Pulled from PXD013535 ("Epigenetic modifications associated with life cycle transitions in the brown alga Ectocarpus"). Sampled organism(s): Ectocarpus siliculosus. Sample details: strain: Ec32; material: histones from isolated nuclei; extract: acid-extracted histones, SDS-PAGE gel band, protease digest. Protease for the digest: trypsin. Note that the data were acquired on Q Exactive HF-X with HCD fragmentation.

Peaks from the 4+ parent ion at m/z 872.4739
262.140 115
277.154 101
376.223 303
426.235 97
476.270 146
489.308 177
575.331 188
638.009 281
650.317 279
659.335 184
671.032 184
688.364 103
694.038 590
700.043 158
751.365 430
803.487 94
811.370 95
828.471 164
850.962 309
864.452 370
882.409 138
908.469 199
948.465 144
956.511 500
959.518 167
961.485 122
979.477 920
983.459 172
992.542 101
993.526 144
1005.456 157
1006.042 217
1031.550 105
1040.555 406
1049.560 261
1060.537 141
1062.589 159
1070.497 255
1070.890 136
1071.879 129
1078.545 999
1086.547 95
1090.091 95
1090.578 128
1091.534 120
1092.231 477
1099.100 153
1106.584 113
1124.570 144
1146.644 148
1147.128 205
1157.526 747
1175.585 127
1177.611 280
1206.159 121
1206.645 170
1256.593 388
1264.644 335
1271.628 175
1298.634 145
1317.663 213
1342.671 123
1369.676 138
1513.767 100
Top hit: VIPSLQGKLTGM(+15.99)AFRVPTPNVSVVDLTC(+71.04)TLDK, probability 35%
Observed mass: 3485.866 Da
What each peak is: y2 = 262.140 | int PSLQ = 426.235 | y4 = 476.270 | y5 = 650.317 | y6 = 751.365 | y7 = 864.452 | y8 = 979.477 | y9-H2O = 1060.537 | b20++ = 1062.589 | y9 = 1078.545 | b22-NH3++ = 1147.128 | y10 = 1177.611 | y11 = 1264.644